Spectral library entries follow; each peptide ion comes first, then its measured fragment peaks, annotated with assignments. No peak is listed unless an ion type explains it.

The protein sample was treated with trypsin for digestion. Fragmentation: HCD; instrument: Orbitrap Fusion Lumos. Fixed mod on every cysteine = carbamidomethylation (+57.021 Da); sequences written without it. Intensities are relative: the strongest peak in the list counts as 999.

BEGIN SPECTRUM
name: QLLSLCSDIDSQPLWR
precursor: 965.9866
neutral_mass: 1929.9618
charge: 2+
m/z intensidade atribuição
175.118 195 y1
201.123 191 int(LS)
214.155 416 a2
242.150 372 b2
355.232 213 b3
571.334 559 y4
786.422 227 y6
956.979 446 parent-H2O++
1129.566 285 y9
1216.595 378 y10
1376.621 999 y11
1576.737 860 y13
1689.837 266 y14
END SPECTRUM
Conf.: confident

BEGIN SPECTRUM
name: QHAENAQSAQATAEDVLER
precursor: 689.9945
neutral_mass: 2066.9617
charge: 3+
m/z intensidade atribuição
159.076 95 int(SA)
173.092 84 int(AT)
175.119 197 y1
200.103 158 int(AQ)
216.098 95 int(QS)
249.099 159 b2-NH3
326.146 253 b6++
417.245 217 y3
424.686 436 b8-H2O++
425.177 205 b8-NH3++
433.689 97 b8++
449.178 94 b4-NH3
460.204 218 b9-H2O++
516.312 278 y4
557.278 149 y10-H2O++
580.248 123 b5
631.339 268 y5
633.274 98 b6-H2O
634.258 183 b6-NH3
651.286 240 b6
760.383 606 y6
779.344 200 b7
831.419 724 y7
848.368 238 b8-H2O
849.346 106 b8-NH3
866.369 152 b8
919.399 129 b9-H2O
932.464 999 y8
937.411 199 b9
985.496 246 y9-H2O
1003.505 835 y9
1113.551 137 y10-H2O
1114.535 173 y10-NH3
1131.569 309 y10
1289.637 179 y12
END SPECTRUM
Conf.: confident